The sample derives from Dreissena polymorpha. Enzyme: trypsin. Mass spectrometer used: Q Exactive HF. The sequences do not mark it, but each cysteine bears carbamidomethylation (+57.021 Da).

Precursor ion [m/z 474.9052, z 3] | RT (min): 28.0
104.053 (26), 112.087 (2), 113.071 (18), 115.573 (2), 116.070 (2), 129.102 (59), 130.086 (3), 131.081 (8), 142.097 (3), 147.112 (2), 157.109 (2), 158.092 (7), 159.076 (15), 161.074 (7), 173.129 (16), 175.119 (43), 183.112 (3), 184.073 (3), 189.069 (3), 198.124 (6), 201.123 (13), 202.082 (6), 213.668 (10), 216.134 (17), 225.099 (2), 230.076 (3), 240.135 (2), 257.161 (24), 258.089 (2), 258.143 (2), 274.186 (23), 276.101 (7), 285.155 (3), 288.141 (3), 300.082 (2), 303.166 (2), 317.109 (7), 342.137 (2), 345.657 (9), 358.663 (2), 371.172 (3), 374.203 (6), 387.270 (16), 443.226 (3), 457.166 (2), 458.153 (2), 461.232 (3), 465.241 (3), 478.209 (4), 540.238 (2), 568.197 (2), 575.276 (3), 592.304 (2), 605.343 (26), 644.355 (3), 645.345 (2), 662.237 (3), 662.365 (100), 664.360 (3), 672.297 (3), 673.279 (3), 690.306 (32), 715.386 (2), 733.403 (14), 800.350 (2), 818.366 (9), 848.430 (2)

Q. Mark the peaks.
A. y6 (662.365), y1 (175.119), b7 (690.306), y5 (605.343), Imm-M (104.053), y2-NH3 (257.161), y2 (274.186), b2 (216.134), y3 (387.270), internal SI-CO (173.129), internal SA (159.076), y7 (733.403), internal SI (201.123), b7^2+ (345.657), b9 (818.366), internal SA-CO (131.081), internal GM-CO (161.074), internal SND (317.109), internal GMS (276.101), y1-NH3 (158.092), b4 (374.203), internal SN (202.082), b2-H2O (198.124), internal GM (189.069), y6-H2O (644.355), b3-H2O (285.155), b6 (575.276), b7-H2O (672.297), internal ND (230.076), b7-NH3 (673.279), internal SN-H2O (184.073), b5 (461.232), b5-H2O (443.226), internal SI-H2O (183.112), b6^2+ (288.141), y6-NH3 (645.345), b9-H2O (800.350), Imm-R-NH3 (112.087), y1-H2O (157.109), internal GMS-H2O (258.089), y8 (848.430), y7-H2O (715.386), b3 (303.166)

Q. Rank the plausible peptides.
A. SKSASNDAGMSIVR
Probability: 0.98

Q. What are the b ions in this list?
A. b2, b3, b4, b5, b6, b7 and b9.

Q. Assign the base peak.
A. The peak at m/z 662.365 is y6: the last 6 residues (GMSIVR), charge 1+.

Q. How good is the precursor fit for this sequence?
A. The computed m/z is 474.9050; the error is therefore +0.3 ppm.